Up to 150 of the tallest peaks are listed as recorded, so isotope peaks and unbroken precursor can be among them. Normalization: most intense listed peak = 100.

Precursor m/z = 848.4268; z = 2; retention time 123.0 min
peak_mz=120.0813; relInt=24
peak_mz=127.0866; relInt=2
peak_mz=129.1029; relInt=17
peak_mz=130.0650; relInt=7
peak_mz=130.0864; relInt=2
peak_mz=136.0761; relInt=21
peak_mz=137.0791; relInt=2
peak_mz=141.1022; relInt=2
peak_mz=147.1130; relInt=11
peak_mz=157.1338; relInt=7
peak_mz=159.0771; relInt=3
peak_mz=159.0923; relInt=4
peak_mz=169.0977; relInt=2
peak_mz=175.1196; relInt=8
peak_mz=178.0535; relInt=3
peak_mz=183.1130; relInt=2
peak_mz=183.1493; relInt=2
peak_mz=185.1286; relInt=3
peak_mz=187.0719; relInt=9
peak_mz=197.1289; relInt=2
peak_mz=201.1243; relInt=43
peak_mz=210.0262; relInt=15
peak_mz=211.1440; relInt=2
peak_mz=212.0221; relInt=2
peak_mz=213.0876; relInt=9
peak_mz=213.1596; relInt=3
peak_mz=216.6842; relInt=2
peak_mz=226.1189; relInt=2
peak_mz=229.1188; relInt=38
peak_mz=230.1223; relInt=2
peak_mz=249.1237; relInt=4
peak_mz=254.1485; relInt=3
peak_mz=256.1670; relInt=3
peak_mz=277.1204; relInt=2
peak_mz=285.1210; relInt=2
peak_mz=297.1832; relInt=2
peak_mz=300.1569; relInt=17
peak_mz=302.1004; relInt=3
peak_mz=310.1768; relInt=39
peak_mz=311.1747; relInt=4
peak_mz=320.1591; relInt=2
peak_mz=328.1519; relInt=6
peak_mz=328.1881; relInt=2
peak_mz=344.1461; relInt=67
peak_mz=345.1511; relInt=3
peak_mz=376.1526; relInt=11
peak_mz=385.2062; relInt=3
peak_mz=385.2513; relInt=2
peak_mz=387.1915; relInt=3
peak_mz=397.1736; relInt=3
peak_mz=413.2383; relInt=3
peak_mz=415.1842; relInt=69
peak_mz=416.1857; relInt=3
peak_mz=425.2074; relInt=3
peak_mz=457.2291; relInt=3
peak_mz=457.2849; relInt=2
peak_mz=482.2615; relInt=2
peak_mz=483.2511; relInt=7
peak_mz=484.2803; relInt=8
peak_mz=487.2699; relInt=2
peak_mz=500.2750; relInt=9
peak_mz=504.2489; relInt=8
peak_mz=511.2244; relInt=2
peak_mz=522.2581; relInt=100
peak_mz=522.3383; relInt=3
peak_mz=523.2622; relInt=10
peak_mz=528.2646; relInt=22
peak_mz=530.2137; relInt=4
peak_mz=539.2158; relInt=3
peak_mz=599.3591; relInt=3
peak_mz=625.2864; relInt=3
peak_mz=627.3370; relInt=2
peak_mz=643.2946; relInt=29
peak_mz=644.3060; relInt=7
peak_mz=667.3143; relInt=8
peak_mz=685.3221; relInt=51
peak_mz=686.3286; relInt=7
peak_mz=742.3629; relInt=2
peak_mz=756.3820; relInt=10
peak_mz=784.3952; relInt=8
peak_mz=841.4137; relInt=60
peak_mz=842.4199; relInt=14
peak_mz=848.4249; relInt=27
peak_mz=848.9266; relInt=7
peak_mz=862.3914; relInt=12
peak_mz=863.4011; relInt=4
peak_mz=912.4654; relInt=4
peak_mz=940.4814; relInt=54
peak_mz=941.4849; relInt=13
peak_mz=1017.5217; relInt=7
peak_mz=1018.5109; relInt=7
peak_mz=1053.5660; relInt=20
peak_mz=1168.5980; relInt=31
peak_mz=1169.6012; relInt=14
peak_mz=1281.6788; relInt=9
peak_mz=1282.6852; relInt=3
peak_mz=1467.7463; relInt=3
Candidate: DLDALDIVGVYPDYK
ID confidence: 0.99
Modifications: none; Error: -0.7 ppm; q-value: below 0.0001; Measured neutral mass: 1694.839 Da; Order not shown by the fragments: D1-L2
Peak assignments:
y1-H2O	129.1029
y1-NH3	130.0864
immonium Y	136.0761
immonium Y isotope	137.0791
y1	147.1130
int(AL-CO)	157.1338
int(DA-CO)	159.0771
int(AL)	185.1286
int(DA)	187.0719
a2	201.1243
int(PD)	213.0876
int(IV)	213.1596
b2	229.1188
b2 isotope	230.1223
int(VGV)	256.1670
int(LDA)	300.1569
y2	310.1768
int(GVY)	320.1591
int(DIV)	328.1881
b3	344.1461
b3 isotope	345.1511
int(YPD)	376.1526
a4	387.1915
b4-H2O	397.1736
int(LDAL)	413.2383
b4	415.1842
b4 isotope	416.1857
y3	425.2074
a5	500.2750
y4-H2O	504.2489
y4	522.2581
y4 isotope	523.2622
b5	528.2646
int(YPDY)	539.2158
b6-H2O	625.2864
b6	643.2946
y5-H2O	667.3143
y5	685.3221
y5 isotope	686.3286
b7	756.3820
y6	784.3952
y7	841.4137
y7 isotope	842.4199
b9	912.4654
y8	940.4814
y8 isotope	941.4849
y9	1053.5660
y10	1168.5980
y10 isotope	1169.6012
y11	1281.6788
y11 isotope	1282.6852
y13	1467.7463

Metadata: Digestion enzyme: trypsin. The measurements were made on Q Exactive.